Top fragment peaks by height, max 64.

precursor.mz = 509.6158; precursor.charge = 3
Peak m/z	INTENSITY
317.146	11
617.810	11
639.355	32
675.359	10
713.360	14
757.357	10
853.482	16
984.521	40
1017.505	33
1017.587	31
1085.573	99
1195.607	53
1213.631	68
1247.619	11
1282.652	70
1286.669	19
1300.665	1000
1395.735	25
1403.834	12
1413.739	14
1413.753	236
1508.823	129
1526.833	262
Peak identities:
y5: 639.355
y6: 853.482
y7: 984.521
y8: 1085.573
y9: 1213.631
y10: 1300.665
y11: 1413.753
y10-H2O: 1282.652
y11-H2O: 1395.735
prec: 1526.833
internal SQT: 317.146
Best match: LLSQTMK[hydroxyisobutyryl]DHLVR - 0.90
Monoisotopic mass: 1525.8286 Da
Precursor mass error: -2.0 ppm
Cleavages seen: 7 of 11
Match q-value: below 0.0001
Taxon: Mus musculus
Precursor neutral mass: 1525.826 Da
Stretches of unproven order: D8-R12

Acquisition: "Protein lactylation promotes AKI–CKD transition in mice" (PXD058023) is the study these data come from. The sample material stems from Mus musculus. Conditions of this sample: material: kidney. Digested with trypsin. Instrument for these spectra: timsTOF Pro. Fragment peaks have been charge-reduced to 1+ wherever their charge could be determined.